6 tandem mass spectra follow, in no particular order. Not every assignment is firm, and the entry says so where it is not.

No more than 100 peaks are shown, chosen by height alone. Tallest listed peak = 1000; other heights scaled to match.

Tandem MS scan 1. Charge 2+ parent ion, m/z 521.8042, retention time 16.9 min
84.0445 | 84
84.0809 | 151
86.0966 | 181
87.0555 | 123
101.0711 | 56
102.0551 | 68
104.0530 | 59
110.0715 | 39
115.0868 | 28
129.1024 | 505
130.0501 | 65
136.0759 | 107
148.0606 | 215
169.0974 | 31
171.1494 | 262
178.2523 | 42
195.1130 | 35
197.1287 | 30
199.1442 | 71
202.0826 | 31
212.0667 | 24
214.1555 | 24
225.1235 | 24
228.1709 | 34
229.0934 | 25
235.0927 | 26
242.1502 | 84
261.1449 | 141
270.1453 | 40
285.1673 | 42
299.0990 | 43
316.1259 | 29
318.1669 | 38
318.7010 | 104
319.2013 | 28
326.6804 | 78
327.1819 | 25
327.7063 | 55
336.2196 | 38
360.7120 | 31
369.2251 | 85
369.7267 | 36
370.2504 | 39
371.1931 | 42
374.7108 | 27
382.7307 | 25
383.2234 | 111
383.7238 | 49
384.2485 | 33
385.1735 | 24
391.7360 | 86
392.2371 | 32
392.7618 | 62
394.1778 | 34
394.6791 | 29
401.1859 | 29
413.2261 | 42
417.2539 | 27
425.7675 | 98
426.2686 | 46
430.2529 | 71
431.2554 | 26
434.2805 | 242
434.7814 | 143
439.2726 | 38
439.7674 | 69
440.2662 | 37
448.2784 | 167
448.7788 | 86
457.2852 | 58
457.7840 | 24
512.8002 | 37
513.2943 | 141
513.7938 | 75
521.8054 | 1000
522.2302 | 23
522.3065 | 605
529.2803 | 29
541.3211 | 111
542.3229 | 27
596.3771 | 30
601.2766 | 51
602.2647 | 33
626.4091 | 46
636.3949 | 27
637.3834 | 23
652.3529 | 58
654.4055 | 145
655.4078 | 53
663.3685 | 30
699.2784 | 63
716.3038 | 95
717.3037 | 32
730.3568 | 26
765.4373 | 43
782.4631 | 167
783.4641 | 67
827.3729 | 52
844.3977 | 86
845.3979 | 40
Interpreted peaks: y1 148.0606, y2 261.1449, b3 285.1673, b4 413.2261, b5 541.3211, b6 654.4055, b6^2+ 327.7063, b7 782.4631, b7^2+ 391.7360, b8^2+ 448.2784, y1-18 130.0501, y3-18 371.1931, b6-18 636.3949, b6-17 637.3834, b6-18^2+ 318.7010, b7-17 765.4373, b7-18^2+ 382.7307, b7-17^2+ 383.2234, b8-18^2+ 439.2726, b8-17^2+ 439.7674, a2 101.0711, a6 626.4091, precursor-18^2+ 512.8002, precursor-17^2+ 513.2943, precursor^2+ 521.8054, immonium E-18 84.0445, immonium K-17 84.0809, immonium L/I 86.0966, immonium E 102.0551, b6-18^2+ iso1 319.2013, b7-17^2+ iso1 383.7238, b7^2+ iso1 392.2371, b8-17^2+ iso1 440.2662, b8^2+ iso1 448.7788, precursor-17^2+ iso1 513.7938, precursor^2+ iso1 522.3065, b5 iso1 542.3229, b6 iso1 655.4078, b7 iso1 783.4641
Proposed sequence: GARQKLQLE
Confidence in the match: probable, 95%
Modifications: none
Theoretical neutral mass: 1041.5931 Da
Cleavages seen: 6 of 8
Order not fixed by the main ion series: G1-R3

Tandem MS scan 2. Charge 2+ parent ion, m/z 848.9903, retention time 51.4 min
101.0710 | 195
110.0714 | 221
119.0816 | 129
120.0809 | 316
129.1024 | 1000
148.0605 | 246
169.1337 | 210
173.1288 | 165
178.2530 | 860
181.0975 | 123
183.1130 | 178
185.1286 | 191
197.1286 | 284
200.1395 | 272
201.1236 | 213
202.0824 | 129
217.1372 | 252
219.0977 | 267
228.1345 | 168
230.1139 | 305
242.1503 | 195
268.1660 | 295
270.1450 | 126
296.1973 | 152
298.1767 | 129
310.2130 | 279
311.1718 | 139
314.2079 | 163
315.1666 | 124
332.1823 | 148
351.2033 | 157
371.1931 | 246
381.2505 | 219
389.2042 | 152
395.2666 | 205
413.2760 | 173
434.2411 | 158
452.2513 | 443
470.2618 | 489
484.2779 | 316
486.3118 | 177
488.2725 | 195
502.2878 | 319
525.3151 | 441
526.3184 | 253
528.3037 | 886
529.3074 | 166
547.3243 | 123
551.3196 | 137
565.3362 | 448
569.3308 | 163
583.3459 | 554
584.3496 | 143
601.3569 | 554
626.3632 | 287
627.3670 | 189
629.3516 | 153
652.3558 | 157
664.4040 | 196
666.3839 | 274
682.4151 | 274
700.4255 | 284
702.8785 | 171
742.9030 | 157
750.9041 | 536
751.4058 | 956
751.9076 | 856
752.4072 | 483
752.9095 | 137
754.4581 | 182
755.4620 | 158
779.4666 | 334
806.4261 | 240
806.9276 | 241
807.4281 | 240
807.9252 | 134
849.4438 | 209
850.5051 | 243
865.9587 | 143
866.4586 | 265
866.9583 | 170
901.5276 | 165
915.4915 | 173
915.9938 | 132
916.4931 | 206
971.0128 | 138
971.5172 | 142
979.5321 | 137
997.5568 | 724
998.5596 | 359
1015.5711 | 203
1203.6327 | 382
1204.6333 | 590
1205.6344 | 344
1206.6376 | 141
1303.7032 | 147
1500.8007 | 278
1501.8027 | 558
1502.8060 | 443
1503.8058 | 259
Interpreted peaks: y1 148.0605, y2 219.0977, y3 332.1823, y5 528.3037, y6 629.3516, y10 997.5568, b5 488.2725, b6 601.3569, b7 700.4255, b3-18 270.1450, b5-18 470.2618, b6-18 583.3459, b7-18 682.4151, b8-18 779.4666, int. VPA 268.1660, int. SLL-18 296.1973, int. TPV 298.1767, int. LVP 310.2130, int. SLL 314.2079, int. LVPA 381.2505, int. STSL 389.2042, int. SLLV 413.2760, y5 iso1 529.3074, b6-18 iso1 584.3496, y10 iso1 998.5596
Proposed sequence: VSTSLLVPAVTTPVLAE
Confidence in the match: secure, 98%
Modifications: none
Theoretical neutral mass: 1695.9659 Da
Cleavages seen: 8 of 16
Species: Homo sapiens
Order not fixed by the main ion series: V1-L5, P8-T11, P13-V14

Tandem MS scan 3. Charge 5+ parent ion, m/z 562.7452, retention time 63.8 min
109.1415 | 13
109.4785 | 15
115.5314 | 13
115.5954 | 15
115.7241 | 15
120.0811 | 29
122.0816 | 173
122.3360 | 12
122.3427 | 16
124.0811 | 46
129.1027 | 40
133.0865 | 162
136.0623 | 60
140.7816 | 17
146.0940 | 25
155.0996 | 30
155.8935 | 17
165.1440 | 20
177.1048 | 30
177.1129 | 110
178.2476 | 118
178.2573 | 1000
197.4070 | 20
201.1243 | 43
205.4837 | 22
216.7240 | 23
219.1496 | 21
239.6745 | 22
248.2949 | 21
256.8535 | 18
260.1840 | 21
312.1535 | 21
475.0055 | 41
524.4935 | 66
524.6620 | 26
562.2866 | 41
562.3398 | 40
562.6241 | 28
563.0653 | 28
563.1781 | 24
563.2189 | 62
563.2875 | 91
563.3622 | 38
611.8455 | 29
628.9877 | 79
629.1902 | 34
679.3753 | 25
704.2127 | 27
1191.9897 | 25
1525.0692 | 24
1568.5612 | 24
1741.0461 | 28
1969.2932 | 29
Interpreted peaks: no assignments
Proposed sequence: no confident match

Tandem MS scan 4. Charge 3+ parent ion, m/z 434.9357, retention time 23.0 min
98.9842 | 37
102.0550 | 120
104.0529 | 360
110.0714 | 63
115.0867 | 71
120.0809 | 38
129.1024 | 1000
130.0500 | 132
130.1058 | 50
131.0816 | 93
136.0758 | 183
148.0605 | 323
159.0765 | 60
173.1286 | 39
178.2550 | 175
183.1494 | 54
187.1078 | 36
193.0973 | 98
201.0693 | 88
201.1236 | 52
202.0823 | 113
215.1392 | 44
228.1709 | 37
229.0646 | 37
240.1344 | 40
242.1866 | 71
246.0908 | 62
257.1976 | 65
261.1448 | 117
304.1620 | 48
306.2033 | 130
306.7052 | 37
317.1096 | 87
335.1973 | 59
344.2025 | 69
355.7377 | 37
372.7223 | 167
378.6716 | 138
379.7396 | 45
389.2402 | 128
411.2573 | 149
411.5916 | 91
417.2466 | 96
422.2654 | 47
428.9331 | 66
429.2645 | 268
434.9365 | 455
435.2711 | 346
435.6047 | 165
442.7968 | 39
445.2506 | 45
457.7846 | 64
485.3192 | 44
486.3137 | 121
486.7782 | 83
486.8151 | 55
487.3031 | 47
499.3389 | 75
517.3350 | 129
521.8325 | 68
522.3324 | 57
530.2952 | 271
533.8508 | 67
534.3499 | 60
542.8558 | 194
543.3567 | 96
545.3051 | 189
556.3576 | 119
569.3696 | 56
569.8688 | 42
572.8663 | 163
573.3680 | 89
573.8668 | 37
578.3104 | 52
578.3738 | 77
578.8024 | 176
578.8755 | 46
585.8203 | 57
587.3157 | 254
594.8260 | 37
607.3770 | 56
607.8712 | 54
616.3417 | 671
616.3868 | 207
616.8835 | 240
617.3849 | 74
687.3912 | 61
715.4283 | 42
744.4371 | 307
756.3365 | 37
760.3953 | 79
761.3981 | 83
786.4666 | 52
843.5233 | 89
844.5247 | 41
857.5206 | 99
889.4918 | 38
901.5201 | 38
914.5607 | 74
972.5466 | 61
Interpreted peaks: y1 148.0605, y2 261.1448, y3 389.2402, y4 517.3350, y9^2+ 572.8663, y10^2+ 616.3868, y10^3+ 411.2573, b2 159.0765, b5 556.3576, b6 687.3912, b6^2+ 344.2025, b7 786.4666, b8 914.5607, b8^2+ 457.7846, b9^2+ 521.8325, b10^2+ 578.3738, y1-18 130.0500, y7-18 857.5206, y10-18^2+ 607.3770, y10-17^2+ 607.8712, b6-18^2+ 335.1973, b10-18^2+ 569.3696, a2 131.0816, precursor-18^3+ 428.9331, precursor-17^3+ 429.2645, precursor^3+ 434.9365, int. SLRK 485.3192, int. KMVK 487.3031, immonium E 102.0550, immonium M 104.0529, y10^3+ iso1 411.5916, precursor^3+ iso1 435.2711, precursor^3+ iso2 435.6047, b9^2+ iso1 522.3324, b10-18^2+ iso1 569.8688, y9^2+ iso1 573.3680, y9^2+ iso2 573.8668, b10^2+ iso1 578.8755, y10^2+ iso1 616.8835, y10^2+ iso2 617.3849
Proposed sequence: ASLRKMVKKIE
Confidence in the match: probable, 90%
Modifications: none
Theoretical neutral mass: 1301.7853 Da
Cleavages seen: 8 of 10
Order not fixed by the main ion series: L3-K5

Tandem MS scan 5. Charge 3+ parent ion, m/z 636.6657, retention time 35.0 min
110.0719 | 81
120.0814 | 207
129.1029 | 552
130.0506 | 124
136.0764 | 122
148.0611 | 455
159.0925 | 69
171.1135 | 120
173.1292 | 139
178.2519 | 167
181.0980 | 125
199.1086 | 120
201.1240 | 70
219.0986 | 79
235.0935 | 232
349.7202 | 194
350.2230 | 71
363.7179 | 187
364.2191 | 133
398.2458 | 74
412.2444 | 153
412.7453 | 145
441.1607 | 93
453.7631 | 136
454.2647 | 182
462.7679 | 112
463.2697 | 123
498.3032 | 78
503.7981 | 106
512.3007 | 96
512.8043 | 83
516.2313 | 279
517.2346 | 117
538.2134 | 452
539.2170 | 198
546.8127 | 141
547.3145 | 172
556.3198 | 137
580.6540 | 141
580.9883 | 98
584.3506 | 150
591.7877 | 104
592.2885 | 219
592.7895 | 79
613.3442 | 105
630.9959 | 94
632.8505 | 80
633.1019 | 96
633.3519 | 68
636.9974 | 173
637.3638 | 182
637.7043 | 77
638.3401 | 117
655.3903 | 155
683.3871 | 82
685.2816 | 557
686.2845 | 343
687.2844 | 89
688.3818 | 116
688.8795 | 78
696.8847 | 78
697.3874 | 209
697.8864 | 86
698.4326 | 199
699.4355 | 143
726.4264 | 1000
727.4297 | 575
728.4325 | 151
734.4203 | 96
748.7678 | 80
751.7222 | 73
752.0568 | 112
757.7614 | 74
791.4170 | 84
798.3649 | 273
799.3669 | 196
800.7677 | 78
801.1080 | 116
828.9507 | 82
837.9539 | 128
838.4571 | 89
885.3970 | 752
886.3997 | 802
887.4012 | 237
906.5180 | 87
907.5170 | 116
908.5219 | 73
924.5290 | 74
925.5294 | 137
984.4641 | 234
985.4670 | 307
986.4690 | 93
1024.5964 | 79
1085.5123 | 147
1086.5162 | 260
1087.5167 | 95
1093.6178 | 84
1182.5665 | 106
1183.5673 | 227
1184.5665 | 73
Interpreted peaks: no assignments
Proposed sequence: no reliable match

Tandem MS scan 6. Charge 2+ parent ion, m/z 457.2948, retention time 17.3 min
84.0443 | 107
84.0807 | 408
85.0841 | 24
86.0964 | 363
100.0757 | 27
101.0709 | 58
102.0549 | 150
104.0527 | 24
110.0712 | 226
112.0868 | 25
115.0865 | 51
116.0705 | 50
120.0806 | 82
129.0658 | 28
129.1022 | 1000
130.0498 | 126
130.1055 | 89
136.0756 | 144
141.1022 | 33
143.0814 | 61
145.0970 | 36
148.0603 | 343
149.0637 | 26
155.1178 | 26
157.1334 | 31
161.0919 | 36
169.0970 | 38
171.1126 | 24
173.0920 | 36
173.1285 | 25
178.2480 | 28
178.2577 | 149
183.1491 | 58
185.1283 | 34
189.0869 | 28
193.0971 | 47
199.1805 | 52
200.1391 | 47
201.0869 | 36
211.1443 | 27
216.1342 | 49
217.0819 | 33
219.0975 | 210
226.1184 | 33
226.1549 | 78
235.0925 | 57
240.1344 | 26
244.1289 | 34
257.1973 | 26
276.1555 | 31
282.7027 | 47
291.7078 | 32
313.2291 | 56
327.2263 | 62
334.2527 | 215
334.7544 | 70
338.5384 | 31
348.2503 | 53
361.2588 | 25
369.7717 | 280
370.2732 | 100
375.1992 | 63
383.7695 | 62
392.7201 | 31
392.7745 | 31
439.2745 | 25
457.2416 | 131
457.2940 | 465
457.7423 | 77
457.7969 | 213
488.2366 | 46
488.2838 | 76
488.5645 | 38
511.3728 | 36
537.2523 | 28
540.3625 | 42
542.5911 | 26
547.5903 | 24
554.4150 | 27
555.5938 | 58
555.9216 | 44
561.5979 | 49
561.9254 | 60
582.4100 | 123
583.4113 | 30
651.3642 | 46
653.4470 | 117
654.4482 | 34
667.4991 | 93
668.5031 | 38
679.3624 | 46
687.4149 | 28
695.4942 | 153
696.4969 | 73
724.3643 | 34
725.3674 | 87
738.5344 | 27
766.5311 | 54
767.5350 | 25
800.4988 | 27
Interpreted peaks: y1 148.0603, y2 219.0975, y6 687.4149, y7 800.4988, b4 511.3728, b5 582.4100, b5^2+ 291.7078, b6 695.4942, b6^2+ 348.2503, b7 766.5311, b7^2+ 383.7695, y1-18 130.0498, y2-18 201.0869, b5-18^2+ 282.7027, a2 199.1805, a5 554.4150, a6 667.4991, a7 738.5344, precursor^2+ 457.2940, immonium E-18 84.0443, immonium K-17 84.0807, immonium L/I 86.0964, immonium E 102.0549, immonium R-17 112.0868, immonium K-17 iso1 85.0841, y1 iso1 149.0637, precursor^2+ iso1 457.7969, b5 iso1 583.4113, a6 iso1 668.5031, b6 iso1 696.4969, b7 iso1 767.5350
Proposed sequence: LLRKAIAE
Confidence in the match: probable, 95%
Modifications: none
Theoretical neutral mass: 912.5757 Da
Cleavages seen: 6 of 7
Species: Homo sapiens
Order not fixed by the main ion series: R3-K4

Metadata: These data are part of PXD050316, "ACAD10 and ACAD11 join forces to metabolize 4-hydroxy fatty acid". The analysed material came from Homo sapiens. Digestion protease: Glu-C. Fragment spectra were generated by HCD and measured on Orbitrap Fusion Lumos.